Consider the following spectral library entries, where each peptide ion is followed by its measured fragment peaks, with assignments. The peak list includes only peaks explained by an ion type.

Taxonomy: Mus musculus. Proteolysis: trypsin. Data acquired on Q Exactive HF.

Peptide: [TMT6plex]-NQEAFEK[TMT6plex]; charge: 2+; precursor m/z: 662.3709
101.072 / 1 = immonium Q
120.081 / 5 = immonium F
230.170 / 100 = intact tag
316.219 / 9 = a1
329.145 / 2 = int QEA
344.213 / 26 = b1
376.276 / 34 = y1
444.276 / 8 = a2
472.272 / 18 = b2
487.309 / 2 = y2-18
505.319 / 10 = y2
573.321 / 12 = a3
601.315 / 26 = b3
644.356 / 5 = a4
652.387 / 14 = y3
653.857 / 2 = precursor-17^2+
655.324 / 2 = b4-17
672.353 / 22 = b4
723.424 / 17 = y4
791.422 / 6 = a5
819.418 / 10 = b5
852.467 / 6 = y5
920.471 / 1 = a6
948.460 / 7 = b6
963.497 / 4 = y6-17
980.526 / 5 = y6
Assignment confidence: 0.99

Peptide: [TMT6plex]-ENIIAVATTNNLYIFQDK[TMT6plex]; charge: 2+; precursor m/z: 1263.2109
120.081 / 6 = immonium F
136.076 / 5 = immonium Y
200.140 / 3 = int NI-28
216.098 / 2 = int TN
228.135 / 4 = int NI
230.171 / 100 = intact tag
331.218 / 19 = a1
342.178 / 4 = int NNL
359.213 / 21 = b1
376.276 / 55 = y1
445.262 / 8 = a2
473.257 / 54 = b2
491.303 / 9 = y2
558.346 / 40 = a3
586.341 / 48 = b3
602.338 / 3 = y3-17
619.362 / 11 = y3
671.432 / 7 = a4
699.425 / 38 = b4
742.471 / 3 = a5
748.418 / 5 = y4-18
766.431 / 19 = y4
770.463 / 45 = b5
841.539 / 3 = a6
869.532 / 17 = b6
879.516 / 7 = y5
940.569 / 9 = b7
1042.579 / 6 = y6
Assignment confidence: 0.99